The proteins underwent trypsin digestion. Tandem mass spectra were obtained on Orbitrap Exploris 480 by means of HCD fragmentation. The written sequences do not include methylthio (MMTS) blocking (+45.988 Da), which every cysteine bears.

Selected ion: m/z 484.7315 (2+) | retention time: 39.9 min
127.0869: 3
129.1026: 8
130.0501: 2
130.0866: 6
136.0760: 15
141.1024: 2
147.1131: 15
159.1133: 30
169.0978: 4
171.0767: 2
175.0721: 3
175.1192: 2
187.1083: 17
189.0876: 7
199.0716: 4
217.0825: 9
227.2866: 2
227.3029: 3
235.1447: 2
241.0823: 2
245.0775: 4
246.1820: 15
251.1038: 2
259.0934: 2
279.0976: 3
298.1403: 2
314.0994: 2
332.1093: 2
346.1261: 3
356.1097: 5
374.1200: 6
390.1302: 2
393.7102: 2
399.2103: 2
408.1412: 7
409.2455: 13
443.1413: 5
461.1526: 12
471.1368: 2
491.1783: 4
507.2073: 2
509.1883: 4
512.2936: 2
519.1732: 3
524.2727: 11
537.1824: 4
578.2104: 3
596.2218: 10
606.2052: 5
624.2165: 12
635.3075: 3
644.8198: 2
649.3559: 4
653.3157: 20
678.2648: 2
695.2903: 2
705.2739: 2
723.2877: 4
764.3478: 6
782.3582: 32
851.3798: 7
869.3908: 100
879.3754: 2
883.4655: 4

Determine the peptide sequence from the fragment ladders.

The uncharged mass of the precursor at m/z 484.7315 (2+) is 967.448 Da.

The y series is read from the C-terminus and starts from water plus a proton (19.018):
y1 147.1131: +128.0953 = K
y2 246.1820: +99.0689 = V
y3 409.2455: +163.0635 = Y
y4 524.2727: +115.0272 = D
y5 653.3157: +129.0430 = E
y6 782.3582: +129.0425 = E
y7 869.3908: +87.0326 = S
Difference between MH+ and the last y ion: 99.06 = V

b ladder from the N-terminus, baseline proton = 1.007:
b2 187.1083: +186.1010 = a gap consistent with S + V
b? 723.2877: +536.1794 = an unresolved gap
Taking water and the last b ion from MH+ leaves 227.16 = a gap consistent with A + R, or K + V

Match = VSEEDYVK, mass (calc.) = 967.450 Da.

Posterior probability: 99%
Fragment annotation: 147.1131 (y1 +K), 246.1820 (y2 +V), 409.2455 (y3 +Y), 524.2727 (y4 +D), 653.3157 (y5 +E), 782.3582 (y6 +E), 869.3908 (y7 +S), 187.1083 (b2 +VS), 723.2877 (b6), 129.1026 (y1-H2O), 130.0866 (y1-NH3), 635.3075 (y5-H2O), 764.3478 (y6-H2O), 851.3798 (y7-H2O), 169.0978 (b2-H2O), 298.1403 (b3-H2O), 705.2739 (b6-H2O), 159.1133 (a2), 695.2903 (a6), 189.0876 (int(SE-CO)), 199.0716 (int(SE-H2O)), 217.0825 (int(SE)), 241.0823 (int(EE-H2O)), 245.0775 (int(ED)), 251.1038 (int(DY-CO)), 259.0934 (int(EE)), 279.0976 (int(DY)), 346.1261 (int(SEE)), 356.1097 (int(EED-H2O)), 374.1200 (int(EED)), 390.1302 (int(EDY-H2O)), 408.1412 (int(EDY)), 461.1526 (int(SEED)), 507.2073 (int(EDYV)), 537.1824 (int(EEDY)), 136.0760 (imm. Y)